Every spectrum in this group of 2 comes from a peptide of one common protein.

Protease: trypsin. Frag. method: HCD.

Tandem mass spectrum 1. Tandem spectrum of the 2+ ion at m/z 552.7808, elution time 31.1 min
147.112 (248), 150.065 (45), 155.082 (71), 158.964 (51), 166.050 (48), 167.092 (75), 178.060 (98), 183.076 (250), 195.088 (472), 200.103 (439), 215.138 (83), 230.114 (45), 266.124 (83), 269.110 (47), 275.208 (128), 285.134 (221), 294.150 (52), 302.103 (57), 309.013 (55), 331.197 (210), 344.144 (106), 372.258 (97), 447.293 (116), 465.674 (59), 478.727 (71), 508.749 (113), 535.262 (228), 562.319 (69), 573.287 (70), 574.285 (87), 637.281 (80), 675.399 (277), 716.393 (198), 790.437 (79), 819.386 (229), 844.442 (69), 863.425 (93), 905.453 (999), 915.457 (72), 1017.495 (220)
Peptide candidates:
1. AQDDLDTAKK: 99%
Peak labels: 147.112 -> y(1) | 183.076 -> b(2)-NH3 | 200.103 -> b(2) | 275.208 -> y(2) | 344.144 -> int(DDL) | 447.293 -> y(4) | 508.749 -> y(9)-NH3 2+ | 562.319 -> y(5) | 675.399 -> y(6) | 790.437 -> y(7) | 905.453 -> y(8)

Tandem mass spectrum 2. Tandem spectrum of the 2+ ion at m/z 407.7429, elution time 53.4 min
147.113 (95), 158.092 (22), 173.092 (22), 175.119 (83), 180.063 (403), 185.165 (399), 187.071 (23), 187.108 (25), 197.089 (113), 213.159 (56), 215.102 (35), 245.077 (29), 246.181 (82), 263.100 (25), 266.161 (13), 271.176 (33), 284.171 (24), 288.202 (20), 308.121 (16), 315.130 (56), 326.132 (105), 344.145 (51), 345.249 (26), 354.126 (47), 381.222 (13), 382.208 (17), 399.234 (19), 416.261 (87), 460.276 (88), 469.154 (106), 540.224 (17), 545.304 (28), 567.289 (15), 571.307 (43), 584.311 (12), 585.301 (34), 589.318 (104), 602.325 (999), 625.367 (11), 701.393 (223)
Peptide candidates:
1. LVGEQLR: 95%
Peak labels: 158.092 -> y(1)-NH3 | 175.119 -> y(1) | 185.165 -> a(2) | 187.071 -> int(GE) | 213.159 -> b(2) | 271.176 -> y(2)-NH3 | 288.202 -> y(2) | 315.130 -> int(GEQ) | 416.261 -> y(3) | 545.304 -> y(4) | 584.311 -> y(5)-H2O | 585.301 -> y(5)-NH3 | 602.325 -> y(5) | 701.393 -> y(6)

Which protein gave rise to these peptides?
HEPN domain-containing protein (B9G79_14565, A0A1Z3NB55, Bdellovibrio bacteriovorus).

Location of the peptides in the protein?
AQDDLDTAKK (12-21), LVGEQLR (119-125).

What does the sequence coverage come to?
covered=17; length=127 residues; coverage=13%